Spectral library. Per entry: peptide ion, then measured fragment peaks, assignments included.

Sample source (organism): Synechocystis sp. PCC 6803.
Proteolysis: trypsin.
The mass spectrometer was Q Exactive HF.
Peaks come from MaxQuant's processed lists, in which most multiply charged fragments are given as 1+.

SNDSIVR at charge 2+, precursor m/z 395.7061
101.0601	166
102.0665	165
105.0336	150
105.0661	274
107.0495	233
110.0716	431
114.0663	597
115.0504	1243
126.0775	265
129.1022	563
132.0880	183
136.0757	188
142.0975	150
143.0926	817
145.0719	529
149.0232	3098
157.0606	1680
158.0923	294 "y1-NH3"
166.9874	234
167.0449	485
174.0870	626 "a2"
175.1187	3354 "y1"
181.9659	302
183.9816	243
184.0713	215 "b2-H2O"
185.0555	1426 "b2-NH3"
199.1802	235
199.9766	242
202.0819	2443 "b2"
211.9766	289
221.9606	10000
229.1041	222
230.0767	231
232.0178	150
239.9711	6304
248.9478	592
254.0232	536
257.1601	649 "y2-NH3"
257.9818	378
266.9582	2000
274.1869	3433 "y2"
278.0230	9097
296.0334	2925
300.0818	698 "b3-NH3"
317.1088	467 "b3"
322.0130	469
323.8151	390
335.1640	158
340.0231	932
341.1084	751
359.1189	692
369.1034	759
387.1140	398 "b4-NH3"
387.2706	3059 "y3"
454.1929	493
474.3027	4060 "y4"
501.2398	241
565.2395	239
571.3197	233 "y5-H2O"
589.3298	6387 "y5"
614.3262	275
668.3350	818
686.3456	1235 "y6-NH3"
703.3723	468 "y6"
ID confidence: secure, 99%